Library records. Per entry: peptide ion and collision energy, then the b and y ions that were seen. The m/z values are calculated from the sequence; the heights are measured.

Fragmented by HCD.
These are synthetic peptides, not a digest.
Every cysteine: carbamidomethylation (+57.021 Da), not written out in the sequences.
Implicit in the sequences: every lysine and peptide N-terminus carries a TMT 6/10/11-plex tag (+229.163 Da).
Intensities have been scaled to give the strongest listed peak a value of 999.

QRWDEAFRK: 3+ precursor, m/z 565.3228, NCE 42
120.081 | 270 (Imm-F) / 257.669 | 50 (b2(2+)) / 358.229 | 200 (b1) / 375.745 | 430 (y4(2+)) / 376.276 | 879 (y1) /
408.222 | 420 (b4(2+)) / 440.266 | 999 (y5(2+)) / 472.743 | 100 (b5(2+)) / 508.262 | 60 (b6(2+)) / 514.330 | 120 (b2) /
581.796 | 60 (b7(2+)) / 590.819 | 120 (y7(2+)) / 659.846 | 130 (b8(2+)) / 815.436 | 430 (b4) / 879.525 | 40 (y5) /
944.479 | 130 (b5) / 1162.584 | 80 (b7)

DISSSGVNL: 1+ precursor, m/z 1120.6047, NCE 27
345.197 | 260 (b1) / 458.281 | 440 (b2) / 545.313 | 390 (b3) / 632.345 | 380 (b4) / 663.331 | 40 (y7) /
719.377 | 360 (b5) / 776.399 | 490 (b6) / 875.467 | 999 (b7) / 989.510 | 709 (b8)

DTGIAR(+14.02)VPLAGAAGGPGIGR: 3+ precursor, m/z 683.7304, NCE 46
175.119 | 999 (y1) / 232.140 | 180 (y2) / 250.153 | 70 (y5(2+)) / 278.664 | 10 (y6(2+)) / 307.174 | 30 (y7(2+)) /
345.197 | 659 (b1) / 345.224 | 60 (y3) / 402.246 | 100 (y4) / 406.722 | 10 (y10(2+)) / 429.256 | 589 (b6(2+)) /
446.245 | 210 (b2) / 478.790 | 80 (b7(2+)) / 499.299 | 190 (y5) / 503.266 | 929 (b3) / 527.316 | 60 (b8(2+)) /
547.309 | 40 (y13(2+)) / 556.320 | 140 (y6) / 583.858 | 130 (b9(2+)) / 613.342 | 230 (y7) / 616.350 | 939 (b4) /
619.377 | 50 (b10(2+)) / 647.888 | 300 (b11(2+)) / 683.406 | 260 (b12(2+)) / 684.379 | 170 (y8) / 687.387 | 360 (b5) /
717.420 | 20 (y16(2+)) / 718.925 | 90 (b13(2+)) / 747.435 | 240 (b14(2+)) / 755.416 | 280 (y9) / 775.946 | 300 (b15(2+)) /
802.473 | 40 (y18(2+)) / 812.437 | 799 (y10) / 824.473 | 30 (b16(2+)) / 852.983 | 50 (b17(2+)) / 852.997 | 160 (y19(2+)) /
857.504 | 40 (b6) / 883.474 | 270 (y11) / 938.036 | 10 (b19(2+)) / 996.559 | 90 (y12) / 1093.611 | 390 (y13) /
1192.680 | 70 (y14) / 1294.768 | 20 (b11) / 1365.805 | 50 (b12) / 1433.833 | 10 (y16) / 1550.885 | 30 (b15)

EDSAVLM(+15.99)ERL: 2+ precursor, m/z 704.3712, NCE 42
132.102 | 20 (y1) / 288.203 | 310 (y2) / 359.213 | 260 (b1) / 417.246 | 160 (y3) / 467.755 | 40 (y8(2+)) /
474.240 | 619 (b2) / 561.272 | 280 (b3) / 632.309 | 999 (b4) / 638.824 | 20 (b9(2+)) / 731.377 | 969 (b5) /
844.461 | 350 (b6) / 934.503 | 30 (y8) / 991.497 | 10 (b7)

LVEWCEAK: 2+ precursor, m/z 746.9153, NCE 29
343.254 | 929 (b1) / 376.276 | 360 (y1) / 442.323 | 739 (b2) / 447.313 | 589 (y2) / 571.365 | 969 (b3) /
576.355 | 200 (y3) / 736.386 | 649 (y4) / 757.445 | 430 (b4) / 917.475 | 90 (b5) / 922.465 | 829 (y5) /
1046.518 | 460 (b6) / 1051.508 | 999 (y6) / 1117.555 | 280 (b7) / 1150.576 | 989 (y7)

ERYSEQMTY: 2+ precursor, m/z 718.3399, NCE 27
182.081 | 110 (y1) / 283.129 | 280 (y2) / 359.213 | 50 (b1) / 383.208 | 40 (b4(2+)) / 414.169 | 40 (y3) /
447.730 | 190 (b5(2+)) / 511.759 | 390 (b6(2+)) / 515.314 | 50 (b2) / 577.279 | 589 (b7(2+)) / 627.803 | 999 (b8(2+)) /
678.377 | 30 (b3) / 894.452 | 130 (b5) / 1022.510 | 250 (b6) / 1077.467 | 50 (y8) / 1153.551 | 300 (b7) /
1254.599 | 50 (b8)

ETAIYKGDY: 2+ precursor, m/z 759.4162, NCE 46
182.081 | 30 (y1) / 359.213 | 480 (b1) / 460.260 | 689 (b2) / 531.298 | 999 (b3) / 582.855 | 30 (b6(2+)) /
644.382 | 400 (b4) / 711.387 | 150 (y4) / 807.445 | 100 (b5) / 874.451 | 90 (y5) / 987.535 | 30 (y6)

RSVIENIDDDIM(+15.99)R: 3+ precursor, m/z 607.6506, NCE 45
175.119 | 999 (y1) / 193.639 | 257 (b1(2+)) / 237.155 | 557 (b2(2+)) / 286.690 | 285 (b3(2+)) / 343.232 | 200 (b4(2+)) /
386.271 | 200 (b1) / 407.753 | 942 (b5(2+)) / 435.238 | 71 (y3) / 464.774 | 913 (b6(2+)) / 473.303 | 157 (b2) /
521.316 | 171 (b7(2+)) / 572.372 | 200 (b3) / 578.830 | 528 (b8(2+)) / 636.343 | 428 (b9(2+)) / 685.456 | 171 (b4) /
693.857 | 842 (b10(2+)) / 780.319 | 86 (y6) / 814.498 | 428 (b5) / 928.541 | 457 (b6) / 1386.706 | 128 (b10)

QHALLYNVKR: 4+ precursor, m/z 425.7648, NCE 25
175.119 | 40 (y1) / 248.147 | 559 (b2(2+)) / 283.666 | 450 (b3(2+)) / 340.208 | 140 (b4(2+)) / 341.217 | 10 (y6(3+)) /
358.229 | 140 (b1) / 373.248 | 30 (y4(2+)) / 396.750 | 50 (b5(2+)) / 402.590 | 10 (y8(3+)) / 448.277 | 40 (y9(3+)) /
454.779 | 270 (y5(2+)) / 478.282 | 10 (b6(2+)) / 495.288 | 290 (b2) / 509.313 | 20 (b9(3+)) / 511.321 | 739 (y6(2+)) /
535.303 | 20 (b7(2+)) / 566.325 | 80 (b3) / 567.863 | 999 (y7(2+)) / 603.382 | 460 (y8(2+)) / 671.911 | 10 (y9(2+)) /
679.409 | 20 (b4)

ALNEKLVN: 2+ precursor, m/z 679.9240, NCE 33
301.207 | 150 (b1) / 414.291 | 90 (b2) / 507.821 | 200 (b5(2+)) / 528.334 | 40 (b3) / 564.363 | 549 (b6(2+)) /
613.897 | 999 (b7(2+)) / 657.377 | 80 (b4) / 702.471 | 70 (y4) / 831.514 | 30 (y5) / 945.557 | 70 (y6) /
1058.641 | 60 (y7) / 1127.719 | 10 (b6)

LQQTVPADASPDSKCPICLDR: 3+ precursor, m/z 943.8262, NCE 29
175.119 | 470 (y1) / 290.146 | 20 (y2) / 343.254 | 300 (b1) / 403.230 | 30 (y3) / 471.313 | 260 (b2) /
563.261 | 90 (y4) / 599.371 | 230 (b3) / 645.847 | 30 (y8(2+)) / 689.363 | 999 (y9(2+)) / 700.419 | 490 (b4) /
773.397 | 220 (y6) / 795.402 | 280 (y11(2+)) / 799.488 | 839 (b5) / 838.919 | 80 (y12(2+)) / 874.437 | 809 (y13(2+)) /
931.951 | 80 (y14(2+)) / 933.428 | 110 (y7) / 949.025 | 80 (b14(2+)) / 1015.995 | 639 (y16(2+)) / 1029.041 | 120 (b15(2+)) /
1065.530 | 160 (y17(2+)) / 1082.604 | 430 (b8) / 1116.053 | 80 (y18(2+)) / 1134.109 | 70 (b17(2+)) / 1153.641 | 100 (b9) /
1180.083 | 70 (y19(2+)) / 1240.673 | 120 (b10) / 1244.112 | 80 (y20(2+)) / 1328.180 | 260 (b20(2+)) / 1377.718 | 150 (y9) /
1452.753 | 160 (b12) / 1589.798 | 130 (y11) / 1747.867 | 50 (y13)

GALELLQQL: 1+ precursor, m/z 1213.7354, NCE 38
287.192 | 80 (b1) / 358.229 | 290 (b2) / 471.313 | 270 (b3) / 600.355 | 999 (b4) / 713.440 | 480 (b5) /
826.524 | 190 (b6) / 954.582 | 90 (b7) / 1082.641 | 20 (b8)